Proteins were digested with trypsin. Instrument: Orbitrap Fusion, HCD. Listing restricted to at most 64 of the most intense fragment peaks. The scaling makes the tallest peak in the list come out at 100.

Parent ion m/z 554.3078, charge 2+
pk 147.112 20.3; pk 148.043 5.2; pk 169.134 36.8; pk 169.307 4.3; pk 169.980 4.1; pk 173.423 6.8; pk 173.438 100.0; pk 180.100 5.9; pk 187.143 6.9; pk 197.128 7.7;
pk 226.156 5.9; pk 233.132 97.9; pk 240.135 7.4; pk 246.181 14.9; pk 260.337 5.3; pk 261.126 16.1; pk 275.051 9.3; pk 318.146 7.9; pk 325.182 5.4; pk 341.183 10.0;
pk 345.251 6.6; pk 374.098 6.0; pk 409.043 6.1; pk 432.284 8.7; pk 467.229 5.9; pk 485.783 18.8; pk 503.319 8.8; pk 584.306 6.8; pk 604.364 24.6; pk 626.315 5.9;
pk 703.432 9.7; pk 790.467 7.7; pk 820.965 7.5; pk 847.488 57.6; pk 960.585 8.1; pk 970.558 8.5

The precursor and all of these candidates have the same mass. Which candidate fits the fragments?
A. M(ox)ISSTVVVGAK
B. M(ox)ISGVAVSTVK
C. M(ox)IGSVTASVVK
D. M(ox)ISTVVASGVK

Which one? C, M(ox)IGSVTASVVK. Matching the b and y ions to the spectrum gives 4 for A, 7 for B, 12 for C and 5 for D.

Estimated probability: 99%
Fragment assignments: 147.11 [y1], 197.13 [b2-CH4SO], 233.13 [a2], 246.18 [y2], 261.13 [b2], 318.15 [b3], 341.18 [b4-CH4SO], 345.25 [y3], 432.28 [y4], 503.32 [y5], 604.36 [y6], 703.43 [y7], 790.47 [y8], 847.49 [y9], 960.59 [y10]